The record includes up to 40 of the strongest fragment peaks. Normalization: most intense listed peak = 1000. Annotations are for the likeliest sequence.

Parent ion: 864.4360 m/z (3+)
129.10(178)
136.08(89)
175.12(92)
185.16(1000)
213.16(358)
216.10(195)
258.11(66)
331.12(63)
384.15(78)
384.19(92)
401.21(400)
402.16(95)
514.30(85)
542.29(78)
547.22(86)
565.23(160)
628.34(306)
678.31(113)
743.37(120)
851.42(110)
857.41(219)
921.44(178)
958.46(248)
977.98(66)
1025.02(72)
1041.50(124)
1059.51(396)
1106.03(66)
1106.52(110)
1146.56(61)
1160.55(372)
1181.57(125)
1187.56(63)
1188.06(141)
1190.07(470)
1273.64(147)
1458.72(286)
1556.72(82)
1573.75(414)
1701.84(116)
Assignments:
y1	175.12
y3	401.21
y4	514.30
y5	628.34
y6	743.37
y7	857.41
y8	958.46
y9	1059.51
y10	1160.55
y11	1273.64
y13	1458.72
y14	1573.75
y15	1701.84
y15++	851.42
y18++	1025.02
y21++	1146.56
y22++	1190.07
b2	213.16
y3-NH3	384.19
y9-H2O	1041.50
y14-NH3	1556.72
y22-NH3++	1181.57
a2	185.16
int. TN	216.10
int. GEA	258.11
int. TND	331.12
Imm-Y	136.08
Hits: {"IVSGGEAYLKDGQLTTTNDNLPER": 0.99}
Calculated mass: 2590.2875 Da | Error: -0.5 ppm | Measured neutral mass: 2590.286 Da

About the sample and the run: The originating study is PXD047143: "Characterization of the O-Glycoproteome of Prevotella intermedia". This one is from Prevotella intermedia ATCC 25611 = DSM 20706. The sample: strain: ATCC 25611. Digest: trypsin. Spectra were acquired on Orbitrap Fusion Lumos.